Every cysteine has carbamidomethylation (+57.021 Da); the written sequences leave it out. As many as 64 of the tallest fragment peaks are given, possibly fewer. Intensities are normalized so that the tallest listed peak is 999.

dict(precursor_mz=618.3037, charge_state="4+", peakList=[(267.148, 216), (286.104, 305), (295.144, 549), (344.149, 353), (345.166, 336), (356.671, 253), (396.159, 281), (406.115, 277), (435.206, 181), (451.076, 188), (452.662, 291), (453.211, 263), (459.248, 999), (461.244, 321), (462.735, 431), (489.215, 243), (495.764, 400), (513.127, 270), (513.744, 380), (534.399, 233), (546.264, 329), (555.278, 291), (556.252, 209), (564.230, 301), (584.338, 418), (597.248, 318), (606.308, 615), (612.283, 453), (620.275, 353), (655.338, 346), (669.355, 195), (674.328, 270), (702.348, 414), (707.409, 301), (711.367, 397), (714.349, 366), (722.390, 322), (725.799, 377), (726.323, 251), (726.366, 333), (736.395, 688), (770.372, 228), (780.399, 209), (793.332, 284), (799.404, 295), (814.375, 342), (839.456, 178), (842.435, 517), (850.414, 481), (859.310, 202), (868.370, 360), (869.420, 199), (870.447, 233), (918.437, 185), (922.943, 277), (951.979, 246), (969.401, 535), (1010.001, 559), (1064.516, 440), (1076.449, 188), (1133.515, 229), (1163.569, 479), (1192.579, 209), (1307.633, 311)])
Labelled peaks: 267.148 a2, 295.144 b2, 435.206 b4-H2O, 453.211 b4, 459.248 y3, 546.264 y9-H2O 2+, 555.278 y9 2+, 702.348 y18 3+, 711.367 internal PQKEEV, 850.414 y6, 918.437 b8-NH3, 951.979 y16-H2O 2+, 1064.516 b9, 1163.569 b10, 1192.579 y10-H2O, 1307.633 y11
Likeliest peptide: FFASPQKEEVPTSTADYIFHR
Chance of being right: 0.90
Mods: none | Elemental formula: C114H164N28O34 | Theoretical neutral mass: 2469.1965 Da | Intensity explained: 28% | Bonds covered: 8 of 20 | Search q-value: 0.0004 | From protein: Armadillo-like helical domain containing 2 (Armh2, A0A286YCZ6) | Position in protein: 42-62 | Precursor neutral mass: 2469.186 Da

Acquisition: Biological source: Mus musculus. Conditions of this sample: material: sperm from caudal epididymis; time: 8 weeks old; multiplexed genotypes: Tmem232 knockout and wild type. Peptides were produced with trypsin as the protease. Spectra were acquired on timsTOF Pro. Processing: isotope clusters collapsed and converted to charge 1; other peaks left as measured.